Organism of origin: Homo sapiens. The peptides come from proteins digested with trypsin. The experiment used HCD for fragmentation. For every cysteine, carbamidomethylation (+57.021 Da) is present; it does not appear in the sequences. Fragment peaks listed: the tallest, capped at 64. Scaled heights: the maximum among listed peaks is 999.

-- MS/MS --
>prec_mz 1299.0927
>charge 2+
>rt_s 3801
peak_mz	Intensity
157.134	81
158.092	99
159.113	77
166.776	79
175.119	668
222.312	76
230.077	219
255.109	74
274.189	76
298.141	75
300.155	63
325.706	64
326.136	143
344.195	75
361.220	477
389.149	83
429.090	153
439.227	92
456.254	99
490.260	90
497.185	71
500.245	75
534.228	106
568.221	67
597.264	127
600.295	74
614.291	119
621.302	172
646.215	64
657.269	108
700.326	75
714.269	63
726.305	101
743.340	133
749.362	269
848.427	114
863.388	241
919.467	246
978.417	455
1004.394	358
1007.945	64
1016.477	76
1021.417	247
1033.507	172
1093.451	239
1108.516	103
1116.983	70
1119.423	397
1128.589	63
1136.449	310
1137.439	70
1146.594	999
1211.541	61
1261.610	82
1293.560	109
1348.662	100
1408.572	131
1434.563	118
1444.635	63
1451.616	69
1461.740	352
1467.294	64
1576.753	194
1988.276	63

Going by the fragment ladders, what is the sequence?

The 2+ precursor at m/z 1299.0927 corresponds to a neutral mass of 2596.171 Da.

From the C-terminus, the y series, with water plus one proton (19.018) as its origin:
y1 175.119: +156.101 = R
y2 274.189: +99.070 = V
y3 361.220: +87.031 = S
y4 490.260: +129.040 = E
y5 621.302: +131.042 = M
y6 749.362: +128.060 = Q
y7 848.427: +99.065 = V
y8 919.467: +71.040 = A
y9 1033.507: +114.040 = N
y10 1146.594: +113.087 = L/I
y11 1261.610: +115.016 = D
y12 1348.662: +87.052 = S
y13 1461.740: +113.078 = L/I
y14 1576.753: +115.013 = D
Interval from the last y ion to the full peptide (MH+): 1020.43 = residues not identified by this step

The b series is read from the N-terminus and starts from a proton (1.007):
b2 230.077: +229.070 = perhaps D + N (order unknown)
b? 614.291: +384.214 = residues not identified by this step
b? 743.340: +129.049 = E
b? 1021.417: +278.077 = perhaps D + Y, or M + M(+15.99) (order unknown)
b? 1136.449: +115.032 = D

These singly charged ions give only part of the sequence: (229.070 Da)(384.214 Da)E(278.077 Da)DLSDLNAVQMESVR. L stands for leucine or isoleucine, which have the same mass.

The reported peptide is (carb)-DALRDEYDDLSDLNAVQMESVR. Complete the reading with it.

Gap 229.070 -> (carb)-DA (229.070)
Gap 384.214 -> LRD (384.212)
Gap 278.077 -> YD (278.090)
The peptide's calculated mass is 2596.171 Da.

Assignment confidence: very high
Fragment assignments: [(175.119, "y1"), (274.189, "y2"), (361.220, "y3"), (490.260, "y4"), (621.302, "y5"), (749.362, "y6"), (848.427, "y7"), (919.467, "y8"), (1033.507, "y9"), (1146.594, "y10"), (1261.610, "y11"), (1348.662, "y12"), (1461.740, "y13"), (1576.753, "y14"), (230.077, "b2"), (614.291, "b5"), (743.340, "b6"), (1021.417, "b8"), (1136.449, "b9"), (1451.616, "b12"), (726.305, "b12(2+)"), (158.092, "y1-NH3"), (344.195, "y3-NH3"), (1016.477, "y9-NH3"), (1128.589, "y10-H2O"), (1211.541, "y21-NH3(2+)"), (597.264, "b5-NH3"), (1004.394, "b8-NH3"), (1119.423, "b9-NH3"), (1434.563, "b12-NH3"), (389.149, "internal QME"), (456.254, "internal ALRD")]